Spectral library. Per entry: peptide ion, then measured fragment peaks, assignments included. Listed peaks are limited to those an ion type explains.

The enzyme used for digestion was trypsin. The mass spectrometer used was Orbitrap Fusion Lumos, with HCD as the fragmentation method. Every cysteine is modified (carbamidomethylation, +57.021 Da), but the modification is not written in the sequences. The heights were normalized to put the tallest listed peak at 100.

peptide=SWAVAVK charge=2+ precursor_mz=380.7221
246.124,100.0% "a2"; 487.327,90.6% "y5"; 242.150,52.0% "int AVA"
147.113,38.8% "y1"; 274.118,29.4% "b2"; 317.218,25.8% "y3"
129.102,23.9% "y1-H2O"; 246.181,20.6% "y2"; 159.091,19.1% "Imm-W"
416.287,17.9% "y4"; 328.693,15.6% "y6-NH3(2+)"; 341.219,12.8% "int AVAV"
130.086,10.3% "y1-NH3"
Confidence in the match: very strong

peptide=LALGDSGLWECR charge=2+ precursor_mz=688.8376
1079.461,100.0% "y9"; 1192.548,43.2% "y10"; 907.413,42.7% "y7"
185.129,34.9% "b2"; 650.274,33.2% "y4"; 820.381,31.3% "y6"
1022.438,26.1% "y8"; 157.134,22.8% "a2"; 596.777,20.1% "y10(2+)"
464.195,15.3% "y3"; 1263.575,11.9% "y11"; 335.152,10.6% "y2"
763.352,10.6% "y5"; 286.142,8.3% "int LGD"; 587.772,6.4% "y10-H2O(2+)"
298.213,4.5% "b3"; 357.177,4.1% "int ALGD"; 373.173,3.9% "int LGDS"
1061.454,3.6% "y9-H2O"; 470.261,3.5% "b5"; 175.119,3.5% "y1"
171.112,3.1% "int LG"; 242.150,2.9% "int ALG"; 614.315,2.8% "b7"
596.307,2.5% "b7-H2O"
Confidence in the match: very strong